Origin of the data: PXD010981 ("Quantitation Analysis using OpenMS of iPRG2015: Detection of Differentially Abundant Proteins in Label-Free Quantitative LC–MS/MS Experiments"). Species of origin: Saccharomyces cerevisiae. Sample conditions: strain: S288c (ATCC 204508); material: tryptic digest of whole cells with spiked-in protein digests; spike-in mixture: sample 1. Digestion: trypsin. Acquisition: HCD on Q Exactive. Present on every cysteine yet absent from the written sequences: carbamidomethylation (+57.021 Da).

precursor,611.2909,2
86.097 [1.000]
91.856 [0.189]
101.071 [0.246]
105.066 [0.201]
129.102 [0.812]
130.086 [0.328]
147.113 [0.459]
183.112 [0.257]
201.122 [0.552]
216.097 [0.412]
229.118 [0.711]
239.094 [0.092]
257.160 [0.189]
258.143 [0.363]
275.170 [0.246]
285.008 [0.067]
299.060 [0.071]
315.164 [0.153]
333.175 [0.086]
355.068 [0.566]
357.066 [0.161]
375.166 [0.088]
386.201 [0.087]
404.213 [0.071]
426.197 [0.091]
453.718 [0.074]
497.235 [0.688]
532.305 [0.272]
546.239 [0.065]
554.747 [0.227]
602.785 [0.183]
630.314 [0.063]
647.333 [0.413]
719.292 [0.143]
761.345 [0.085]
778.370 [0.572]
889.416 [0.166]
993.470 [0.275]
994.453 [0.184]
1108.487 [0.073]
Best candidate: LDSQMDKEQK (prob. 99%)
Modifications: none
Share of listed intensity explained: 82%
Bonds covered: 9 of 9
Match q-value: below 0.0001
Protein match: Translation initiation factor RLI1 (RLI1, Q03195)
Residues: 586-595
Species: Saccharomyces cerevisiae
Stretches of unproven order: none
Interpreted peaks: 86.097 (immonium L/I), 101.071 (immonium Q), 129.102 (y1-H2O), 130.086 (y1-NH3), 147.113 (y1), 201.122 (a2), 216.097 (int(SQ)), 229.118 (b2), 257.160 (y2-H2O), 258.143 (y2-NH3), 275.170 (y2), 315.164 (y5-H2O²⁺), 375.166 (int(MDK)), 386.201 (y3-H2O), 404.213 (y3), 426.197 (b4-H2O), 453.718 (y7²⁺), 497.235 (y8²⁺), 532.305 (y4), 546.239 (y9-NH3²⁺), 554.747 (y9²⁺), 602.785 (precursor-NH3²⁺), 630.314 (y5-NH3), 647.333 (y5), 761.345 (y6-NH3), 778.370 (y6), 889.416 (y7-NH3), 993.470 (y8), 1108.487 (y9)